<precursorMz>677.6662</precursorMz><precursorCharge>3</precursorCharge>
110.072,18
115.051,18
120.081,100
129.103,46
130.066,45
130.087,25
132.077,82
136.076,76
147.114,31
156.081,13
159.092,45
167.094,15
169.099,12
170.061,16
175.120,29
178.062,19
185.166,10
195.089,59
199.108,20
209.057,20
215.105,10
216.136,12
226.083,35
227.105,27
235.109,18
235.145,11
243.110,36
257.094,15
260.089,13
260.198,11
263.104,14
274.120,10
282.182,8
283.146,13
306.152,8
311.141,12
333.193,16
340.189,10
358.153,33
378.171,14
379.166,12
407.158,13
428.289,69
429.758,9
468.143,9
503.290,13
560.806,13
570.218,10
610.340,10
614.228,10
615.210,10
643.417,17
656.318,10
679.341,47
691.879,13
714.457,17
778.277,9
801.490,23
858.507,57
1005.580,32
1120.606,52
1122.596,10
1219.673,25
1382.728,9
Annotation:
  147.11 y1
  260.20 y2
  428.29 y4
  643.42 y6
  714.46 y7
  801.49 y8
  858.51 y9
  429.76 y9^2
  1005.58 y10
  503.29 y10^2
  1120.61 y11
  560.81 y11^2
  1219.67 y12
  610.34 y12^2
  1382.73 y13
  691.88 y13^2
  243.11 b2
  129.10 y1-H2O
  130.09 y1-NH3
  226.08 b2-NH3
  169.10 int PA
  215.11 int VD
  216.14 int SK
  235.11 int DF-CO
  260.09 int GSD
  263.10 int DF
  282.18 int PAL
  283.15 int FY-CO
  311.14 int FY
  407.16 int GSDF
  120.08 immonium F
  136.08 immonium Y
Rank 1: NQGSDFYVDFGSASKPALK (almost certain, 99%)
Modifications: none
Molecular formula: C91H135N23O30
Calculated mass: 2029.9745 Da
Matched intensity: 55%
Cleavages seen: 12 of 18
Observed mass: 2029.977 Da

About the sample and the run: Cleaved with trypsin. Ions fragmented via HCD.